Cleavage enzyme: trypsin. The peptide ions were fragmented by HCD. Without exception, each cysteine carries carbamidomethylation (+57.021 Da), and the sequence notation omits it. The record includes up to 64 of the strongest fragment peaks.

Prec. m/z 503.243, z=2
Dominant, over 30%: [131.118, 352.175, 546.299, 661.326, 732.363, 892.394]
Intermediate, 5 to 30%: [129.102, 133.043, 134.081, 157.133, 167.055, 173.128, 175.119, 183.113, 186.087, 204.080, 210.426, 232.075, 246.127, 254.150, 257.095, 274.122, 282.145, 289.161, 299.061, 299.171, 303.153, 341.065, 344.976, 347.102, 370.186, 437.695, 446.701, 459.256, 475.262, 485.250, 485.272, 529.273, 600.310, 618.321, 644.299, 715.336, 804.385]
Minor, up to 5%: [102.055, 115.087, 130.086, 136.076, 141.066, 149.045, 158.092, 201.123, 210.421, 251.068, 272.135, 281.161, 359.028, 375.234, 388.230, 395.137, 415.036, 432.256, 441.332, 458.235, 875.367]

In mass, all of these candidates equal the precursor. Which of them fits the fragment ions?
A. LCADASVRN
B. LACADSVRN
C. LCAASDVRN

(A)
Matched b and y ions by option: 9 for A, 6 for B and 7 for C.

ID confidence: very high
Annotation: 289.161 y2, 388.230 y3, 475.262 y4, 546.299 y5, 661.326 y6, 732.363 y7, 892.394 y8, 446.701 y8^2+, 274.122 b2, 272.135 y2-NH3, 458.235 y4-NH3, 529.273 y5-NH3, 644.299 y6-NH3, 715.336 y7-NH3, 875.367 y8-NH3, 437.695 y8-H2O^2+, 246.127 a2, 204.080 int CA-CO, 232.075 int CA, 347.102 int CAD, 133.043 imm C(cam)